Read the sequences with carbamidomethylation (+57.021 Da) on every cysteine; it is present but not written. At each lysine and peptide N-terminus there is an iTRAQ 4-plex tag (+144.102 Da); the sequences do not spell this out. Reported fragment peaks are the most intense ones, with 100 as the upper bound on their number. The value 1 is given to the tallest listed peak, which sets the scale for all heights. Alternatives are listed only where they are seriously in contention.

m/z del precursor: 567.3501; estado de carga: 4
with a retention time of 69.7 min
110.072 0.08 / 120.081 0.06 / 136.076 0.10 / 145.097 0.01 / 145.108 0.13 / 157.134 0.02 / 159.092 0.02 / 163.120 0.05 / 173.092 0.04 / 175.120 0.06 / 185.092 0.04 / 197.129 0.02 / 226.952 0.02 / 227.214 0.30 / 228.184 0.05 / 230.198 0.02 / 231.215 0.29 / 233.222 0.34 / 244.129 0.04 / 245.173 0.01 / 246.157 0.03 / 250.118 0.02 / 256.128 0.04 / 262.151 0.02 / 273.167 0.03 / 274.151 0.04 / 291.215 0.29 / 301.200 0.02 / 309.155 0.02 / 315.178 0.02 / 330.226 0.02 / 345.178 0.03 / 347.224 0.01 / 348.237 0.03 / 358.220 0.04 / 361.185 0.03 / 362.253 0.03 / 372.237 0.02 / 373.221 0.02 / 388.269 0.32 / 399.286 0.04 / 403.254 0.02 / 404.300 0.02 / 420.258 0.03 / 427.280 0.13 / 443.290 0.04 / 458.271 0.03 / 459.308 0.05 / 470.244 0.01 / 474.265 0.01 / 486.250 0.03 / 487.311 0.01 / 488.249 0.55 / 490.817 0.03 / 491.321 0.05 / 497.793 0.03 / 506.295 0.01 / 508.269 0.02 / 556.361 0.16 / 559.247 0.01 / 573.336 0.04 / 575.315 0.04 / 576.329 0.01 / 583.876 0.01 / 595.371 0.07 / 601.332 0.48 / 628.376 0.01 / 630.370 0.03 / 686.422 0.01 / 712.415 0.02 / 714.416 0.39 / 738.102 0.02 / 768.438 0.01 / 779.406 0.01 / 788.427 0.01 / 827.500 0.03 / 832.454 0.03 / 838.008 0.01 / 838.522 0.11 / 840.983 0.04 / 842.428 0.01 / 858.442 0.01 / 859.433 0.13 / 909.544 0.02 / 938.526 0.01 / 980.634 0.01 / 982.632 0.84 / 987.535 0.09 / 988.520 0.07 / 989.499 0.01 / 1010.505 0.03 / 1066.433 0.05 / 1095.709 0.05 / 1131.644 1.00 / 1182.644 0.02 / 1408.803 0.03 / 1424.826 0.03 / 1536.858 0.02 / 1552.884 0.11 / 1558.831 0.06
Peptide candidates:
1. EVDIIITTAAIPGKPAPK (high)
Modified residues: only the fixed ones; Calculated mass: 2265.3673 Da; Precursor error: +1.7 ppm; Share of listed intensity explained: 48%; Backbone bonds with an ion: 14 of 17; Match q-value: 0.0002; Order not shown by the fragments: T7-A9, G13-K14
Interpreted peaks: internal TA-CO (145.097) | cleaved tag (145.108) | internal TA (173.092) | internal TAA (244.129) | a1+ (246.157) | b1+ (274.151) | y1+ (291.215) | internal GK (330.226) | internal TTAA (345.178) | b2+ (373.221) | y2+ (388.269) | internal PGK (427.280) | y6++ (443.290) | y3+ (459.308) | b3-H2O+ (470.244) | b3+ (488.249) | y4+ (556.361) | a4+ (573.336) | y9++ (583.876) | internal PGKPA (595.371) | b4+ (601.332) | a5+ (686.422) | b5+ (714.416) | b6+ (827.500) | y7+ (982.632) | y8+ (1095.709)

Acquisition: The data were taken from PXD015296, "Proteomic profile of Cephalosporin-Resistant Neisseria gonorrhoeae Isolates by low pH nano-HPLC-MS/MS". Sample from Neisseria gonorrhoeae. The study compares the whole-cell proteomes of three extended-spectrum cephalosporin-resistant Neisseria gonorrhoeae clinical isolates with the susceptible reference strain ATCC 49226 to explore resistance mechanisms. All four strains were labelled with iTRAQ 4plex, mixed, and fractionated by high-pH reversed-phase chromatography before low-pH nano-LC-MS/MS. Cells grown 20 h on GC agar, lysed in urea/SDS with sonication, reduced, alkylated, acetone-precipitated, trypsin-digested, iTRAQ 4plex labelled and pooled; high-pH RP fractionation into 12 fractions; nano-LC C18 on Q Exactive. The peptides result from digestion with trypsin. Mass spectrometer used: Q Exactive.